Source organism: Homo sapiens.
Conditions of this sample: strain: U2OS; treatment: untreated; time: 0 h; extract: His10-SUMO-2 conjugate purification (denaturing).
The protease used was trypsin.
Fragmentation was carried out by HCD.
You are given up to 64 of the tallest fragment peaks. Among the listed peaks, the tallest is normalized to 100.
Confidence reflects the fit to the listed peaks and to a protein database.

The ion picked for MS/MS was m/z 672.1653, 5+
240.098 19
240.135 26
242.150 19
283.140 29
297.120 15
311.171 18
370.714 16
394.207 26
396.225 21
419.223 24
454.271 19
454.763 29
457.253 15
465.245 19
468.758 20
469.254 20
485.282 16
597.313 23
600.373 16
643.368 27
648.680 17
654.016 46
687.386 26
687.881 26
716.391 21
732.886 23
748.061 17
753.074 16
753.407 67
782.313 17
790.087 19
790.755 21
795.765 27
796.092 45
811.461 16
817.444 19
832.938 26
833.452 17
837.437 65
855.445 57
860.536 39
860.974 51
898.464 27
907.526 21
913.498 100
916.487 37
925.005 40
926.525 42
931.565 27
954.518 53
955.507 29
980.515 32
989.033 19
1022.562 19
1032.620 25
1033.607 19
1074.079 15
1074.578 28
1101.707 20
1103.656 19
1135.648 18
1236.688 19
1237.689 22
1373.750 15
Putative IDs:
1. LGRASWPSVQQGLQQSFLHTLDSYRILQK (90%)
Mods: none; Mass error: +3.3 ppm; Protein: DNA damage-binding protein 2 (DDB2, Q92466); Species: Homo sapiens; Precursor neutral mass: 3355.790 Da; Order taken from the database: L1-S5, W6-S8, G12-L13, F17-L18, S23-K29
Assigned peaks: b8-H2O at 837.44 | b8 at 855.45 | b9 at 954.52 | y14^2 at 860.97 | a9 at 926.53 | y15^2 at 925.01 | y15-NH3^2 at 916.49 | y16-NH3^2 at 980.52 | y18^2 isotope at 1074.58 | y11^2 at 687.39 | b8-H2O^2 at 419.22 | b11-NH3^2 at 597.31 | y10 isotope at 1237.69 | y7 at 907.53 | y18^3 at 716.39 | b9-H2O^2 at 468.76 | b9-NH3^2 at 469.25 | y16^2 at 989.03 | y13^2 at 817.44 | y7^2 at 454.27 | y8 at 1022.56 | y10 at 1236.69 | y9 at 1135.65 | b5 at 485.28 | y18^2 at 1074.08 | y11 at 1373.75